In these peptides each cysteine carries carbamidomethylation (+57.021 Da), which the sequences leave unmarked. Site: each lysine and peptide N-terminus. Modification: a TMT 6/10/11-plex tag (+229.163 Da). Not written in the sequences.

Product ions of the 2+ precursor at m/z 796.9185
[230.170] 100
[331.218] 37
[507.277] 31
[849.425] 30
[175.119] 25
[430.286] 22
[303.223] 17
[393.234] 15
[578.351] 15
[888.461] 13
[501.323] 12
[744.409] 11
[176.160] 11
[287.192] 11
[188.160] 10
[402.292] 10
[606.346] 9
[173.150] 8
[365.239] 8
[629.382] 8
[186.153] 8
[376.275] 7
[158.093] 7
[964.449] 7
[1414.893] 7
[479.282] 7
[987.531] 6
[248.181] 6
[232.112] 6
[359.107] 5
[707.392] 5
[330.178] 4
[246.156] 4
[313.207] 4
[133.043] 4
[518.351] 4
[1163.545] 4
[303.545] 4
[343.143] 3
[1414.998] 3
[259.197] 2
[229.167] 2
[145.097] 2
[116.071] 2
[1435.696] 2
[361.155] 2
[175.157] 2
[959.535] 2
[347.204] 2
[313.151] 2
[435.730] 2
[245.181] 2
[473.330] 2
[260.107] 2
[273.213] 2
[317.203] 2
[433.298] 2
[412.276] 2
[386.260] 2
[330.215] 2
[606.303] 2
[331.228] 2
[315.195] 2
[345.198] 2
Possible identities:
* TVAQDSGVCVTAR	0.99
Calculated monoisotopic mass: 1591.8191 Da
Precursor error: +2.1 ppm
Backbone bonds with an ion: 10 of 12
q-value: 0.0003
Stretches of unproven order: S6-G7, C9-V10
Interpreted peaks:
[230.170] 100 [tag ion]
[331.218] 37 [b1]
[507.277] 31 [?]
[849.425] 30 [y8]
[175.119] 25 [y1]
[430.286] 22 [b2]
[303.223] 17 [a1]
[393.234] 15 [?]
[578.351] 15 [?]
[888.461] 13 [b7]
[501.323] 12 [b3]
[744.409] 11 [b5]
[176.160] 11 [?]
[287.192] 11 [?]
[188.160] 10 [?]
[402.292] 10 [a2]
[606.346] 9 [?]
[173.150] 8 [?]
[365.239] 8 [?]
[629.382] 8 [b4]
[186.153] 8 [?]
[376.275] 7 [?]
[158.093] 7 [y1-NH3]
[964.449] 7 [y9]
[1414.893] 7 [?]
[479.282] 7 [?]
[987.531] 6 [b8]
[248.181] 6 [?]
[232.112] 6 [VC-CO internal]
[359.107] 5 [?]
[707.392] 5 [?]
[330.178] 4 [y3-NH3]
[246.156] 4 [y2]
[313.207] 4 [?]
[133.043] 4 [immonium C(cam)]
[518.351] 4 [?]
[1163.545] 4 [y11]
[303.545] 4 [?]
[343.143] 3 [CVT-H2O internal]
[1414.998] 3 [?]
[259.197] 2 [?]
[229.167] 2 [?]
[145.097] 2 [?]
[116.071] 2 [?]
[1435.696] 2 [?]
[361.155] 2 [CVT internal]
[175.157] 2 [?]
[959.535] 2 [a8]
[347.204] 2 [y3]
[313.151] 2 [?]
[435.730] 2 [?]
[245.181] 2 [?]
[473.330] 2 [a3]
[260.107] 2 [VC internal]
[273.213] 2 [?]
[317.203] 2 [?]
[433.298] 2 [?]
[412.276] 2 [b2-H2O]
[386.260] 2 [?]
[330.215] 2 [?]
[606.303] 2 [y5]
[331.228] 2 [?]
[315.195] 2 [?]
[345.198] 2 [?]

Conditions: Proteins were proteolysed with trypsin. Recorded with HCD fragmentation (instrument: Q Exactive HF).